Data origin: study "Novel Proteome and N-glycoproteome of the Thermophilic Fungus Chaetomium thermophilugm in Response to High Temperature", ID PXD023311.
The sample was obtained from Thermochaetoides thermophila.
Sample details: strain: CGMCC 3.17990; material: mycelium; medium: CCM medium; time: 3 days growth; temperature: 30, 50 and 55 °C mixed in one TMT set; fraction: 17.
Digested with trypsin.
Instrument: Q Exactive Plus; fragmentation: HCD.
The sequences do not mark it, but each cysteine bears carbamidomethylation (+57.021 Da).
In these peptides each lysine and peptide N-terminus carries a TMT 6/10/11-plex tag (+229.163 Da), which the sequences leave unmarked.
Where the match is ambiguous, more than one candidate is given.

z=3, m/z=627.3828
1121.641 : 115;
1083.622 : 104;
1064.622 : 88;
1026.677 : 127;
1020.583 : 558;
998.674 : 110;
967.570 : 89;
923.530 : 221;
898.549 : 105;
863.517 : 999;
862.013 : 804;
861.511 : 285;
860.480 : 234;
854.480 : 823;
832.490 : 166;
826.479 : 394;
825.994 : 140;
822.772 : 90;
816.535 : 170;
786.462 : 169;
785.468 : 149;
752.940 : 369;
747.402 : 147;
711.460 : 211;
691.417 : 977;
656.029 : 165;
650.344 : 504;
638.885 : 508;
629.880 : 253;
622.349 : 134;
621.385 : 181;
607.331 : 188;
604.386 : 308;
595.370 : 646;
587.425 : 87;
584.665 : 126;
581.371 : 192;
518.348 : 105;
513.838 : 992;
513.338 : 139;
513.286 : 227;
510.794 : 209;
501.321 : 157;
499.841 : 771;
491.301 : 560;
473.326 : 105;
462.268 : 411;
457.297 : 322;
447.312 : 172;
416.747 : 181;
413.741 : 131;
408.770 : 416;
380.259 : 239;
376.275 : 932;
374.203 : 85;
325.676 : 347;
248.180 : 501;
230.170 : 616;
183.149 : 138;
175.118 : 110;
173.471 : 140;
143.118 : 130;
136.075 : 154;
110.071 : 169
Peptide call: KATGPIYSIDK (confidence 99%)
Mods: only the fixed ones
Formula: C78[13C]12H149N16[15N]3O23
Monoisotopic mass: 1879.1387 Da
Error: -6.5 ppm
Observed mass: 1879.127 Da
Order not shown by the fragments: A2-T3
Annotation:
| m/z | ion |
|---|---|
| 136.075 | imm. Y |
| 230.170 | intact tag |
| 376.275 | y1+ |
| 380.259 | b3++ |
| 408.770 | b4++ |
| 457.297 | b5++ |
| 491.301 | y2+ |
| 513.838 | b6++ |
| 587.425 | b1+ |
| 595.370 | b7++ |
| 604.386 | y3+ |
| 621.385 | prec-H2O+++ |
| 629.880 | b8-H2O++ |
| 638.885 | b8++ |
| 691.417 | y4+ |
| 752.940 | b10++ |
| 816.535 | b4+ |
| 854.480 | y5+ |
| 967.570 | y6+ |
| 998.674 | a6+ |
| 1026.677 | b6+ |
| 1064.622 | y7+ |
| 1121.641 | y8+ |